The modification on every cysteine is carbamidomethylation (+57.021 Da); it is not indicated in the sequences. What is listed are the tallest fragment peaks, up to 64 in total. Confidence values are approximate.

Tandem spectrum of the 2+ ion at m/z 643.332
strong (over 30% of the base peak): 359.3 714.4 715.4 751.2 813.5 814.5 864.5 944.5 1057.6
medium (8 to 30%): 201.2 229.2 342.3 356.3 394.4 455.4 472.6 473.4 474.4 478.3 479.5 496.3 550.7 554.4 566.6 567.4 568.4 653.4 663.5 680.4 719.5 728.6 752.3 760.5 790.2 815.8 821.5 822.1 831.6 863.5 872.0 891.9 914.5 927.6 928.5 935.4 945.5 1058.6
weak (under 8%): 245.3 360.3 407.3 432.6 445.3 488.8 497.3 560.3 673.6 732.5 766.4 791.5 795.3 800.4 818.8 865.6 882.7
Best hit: VELMVFAHPDK
Chance of being right: 99%
Alternative assignments: none
PTMs: none
Formula: C59H92N14O16S
Share of listed intensity explained: 63%
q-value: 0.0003
Protein match: Serine--tRNA ligase (serS, Q6MRK1)
Position in protein: 291-301
Protein's organism: Bdellovibrio bacteriovorus
Measured neutral mass: 1284.649 Da
Peak labels:
201.2: a2
229.2: b2
245.3: y2-NH3
342.3: b3
359.3: y3
360.3: y3 isotope
407.3: y7++
445.3: a4
455.4: b4-H2O
473.4: b4
478.3: y4-H2O
496.3: y4
497.3: y4 isotope
554.4: b5-H2O
567.4: y5
568.4: y5 isotope
714.4: y6
715.4: y6 isotope
719.5: b6
795.3: y7-H2O
813.5: y7
814.5: y7 isotope
927.6: b8
928.5: b8 isotope
944.5: y8
945.5: y8 isotope
1057.6: y9
1058.6: y9 isotope

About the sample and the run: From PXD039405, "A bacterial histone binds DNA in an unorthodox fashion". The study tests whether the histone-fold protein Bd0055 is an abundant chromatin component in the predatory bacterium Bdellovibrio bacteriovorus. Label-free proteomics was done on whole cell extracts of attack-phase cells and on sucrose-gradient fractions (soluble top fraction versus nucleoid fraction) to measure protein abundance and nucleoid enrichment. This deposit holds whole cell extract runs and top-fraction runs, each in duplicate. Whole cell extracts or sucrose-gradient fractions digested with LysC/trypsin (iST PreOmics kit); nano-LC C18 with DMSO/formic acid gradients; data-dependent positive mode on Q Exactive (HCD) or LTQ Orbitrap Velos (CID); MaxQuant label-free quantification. Experimental condition: organism: Bdellovibrio bacteriovorus; material: cells; extract: sucrose gradient top fraction (soluble cytosolic proteins); method: LTQ Orbitrap Velos, CID, 120 min stepped gradient. Digestion: trypsin. Note that fragmentation was by CID. The fragment scans are low resolution (about ±0.5 m/z).